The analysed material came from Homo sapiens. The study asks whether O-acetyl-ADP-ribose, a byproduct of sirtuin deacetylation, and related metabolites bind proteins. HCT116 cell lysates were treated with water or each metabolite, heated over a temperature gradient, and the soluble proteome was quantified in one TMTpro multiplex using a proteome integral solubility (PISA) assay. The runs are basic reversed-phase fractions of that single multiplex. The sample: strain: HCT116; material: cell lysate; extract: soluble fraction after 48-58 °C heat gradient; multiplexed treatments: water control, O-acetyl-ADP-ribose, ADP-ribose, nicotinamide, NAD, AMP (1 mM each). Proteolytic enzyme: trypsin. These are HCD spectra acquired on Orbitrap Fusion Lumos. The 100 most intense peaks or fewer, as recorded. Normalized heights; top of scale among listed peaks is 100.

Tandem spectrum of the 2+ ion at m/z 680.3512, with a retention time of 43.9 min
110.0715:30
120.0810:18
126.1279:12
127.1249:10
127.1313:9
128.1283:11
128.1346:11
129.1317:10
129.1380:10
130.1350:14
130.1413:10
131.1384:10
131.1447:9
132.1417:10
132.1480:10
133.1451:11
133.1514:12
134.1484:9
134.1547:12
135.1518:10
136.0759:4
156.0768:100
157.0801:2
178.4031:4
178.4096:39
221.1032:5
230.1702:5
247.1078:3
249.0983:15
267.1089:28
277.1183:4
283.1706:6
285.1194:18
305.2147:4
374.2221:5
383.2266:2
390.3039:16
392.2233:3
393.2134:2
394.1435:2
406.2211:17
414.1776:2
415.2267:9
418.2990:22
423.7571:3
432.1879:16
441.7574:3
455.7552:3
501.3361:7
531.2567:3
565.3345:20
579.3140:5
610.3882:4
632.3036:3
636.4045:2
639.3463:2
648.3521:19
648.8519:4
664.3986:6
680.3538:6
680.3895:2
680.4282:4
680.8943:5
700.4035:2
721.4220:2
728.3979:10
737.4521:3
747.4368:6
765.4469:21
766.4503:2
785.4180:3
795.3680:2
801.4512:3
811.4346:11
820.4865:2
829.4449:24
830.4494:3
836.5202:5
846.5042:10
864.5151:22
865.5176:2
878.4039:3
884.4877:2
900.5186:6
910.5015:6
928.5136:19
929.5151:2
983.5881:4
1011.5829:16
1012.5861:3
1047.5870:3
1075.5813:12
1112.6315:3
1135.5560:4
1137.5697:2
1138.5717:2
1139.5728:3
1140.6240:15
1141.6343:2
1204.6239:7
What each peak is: y1 +H = 156.0768, y2 +E = 285.1194, y3 +F = 432.1879, y4 +V = 531.2567, y5 +T = 632.3036, y6 +Y = 795.3680, b1 +[TMTpro]-I = 418.2990, b2 +M[Oxidation] = 565.3345, b3 +Y = 728.3979, b4 +T = 829.4449, b5 +V = 928.5136, b6 +F = 1075.5813, b7 +E = 1204.6239, y2-H2O = 267.1089, y3-H2O = 414.1776, y7-CH4SO = 878.4039, b2-CH4SO = 501.3361, b3-CH4SO = 664.3986, b4-CH4SO = 765.4469, b4-H2O = 811.4346, b5-CH4SO = 864.5151, b5-H2O = 910.5015, b6-CH4SO = 1011.5829, b7-CH4SO = 1140.6240, a1 = 390.3039, a3 = 700.4035, a4 = 801.4512, a5 = 900.5186, a6 = 1047.5870, prec-CH4SO^2+ = 648.3521, prec^2+ = 680.3538, internal-FE = 277.1183, imm H = 110.0715, imm F = 120.0810, imm Y = 136.0759, whole tag = 305.2147, reporter = 126.1279, reporter = 127.1249, reporter = 127.1313, reporter = 128.1283, reporter = 128.1346, reporter = 129.1317, reporter = 129.1380, reporter = 130.1350, reporter = 130.1413, reporter = 131.1384, reporter = 131.1447, reporter = 132.1417, reporter = 132.1480, reporter = 133.1451, reporter = 133.1514, reporter = 134.1484, reporter = 134.1547, reporter = 135.1518, y1 isotope = 157.0801, prec-CH4SO^2+ isotope = 648.8519, b4-CH4SO isotope = 766.4503, b4 isotope = 830.4494, b5-CH4SO isotope = 865.5176, b5 isotope = 929.5151, b6-CH4SO isotope = 1012.5861, b7-CH4SO isotope = 1141.6343
Interpretation: [TMTpro]-IM[Oxidation]YTVFEH
P(correct): 99%
Competing matches: -
Intensity explained: 78% | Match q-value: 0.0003 | Source protein: Glycine--tRNA ligase (GARS1, P41250) | Location: 584-591 | Organism: Homo sapiens | Neutral mass: 1358.688 Da | Specificity: one end was not made by the enzyme | Residues whose order the peaks leave open: none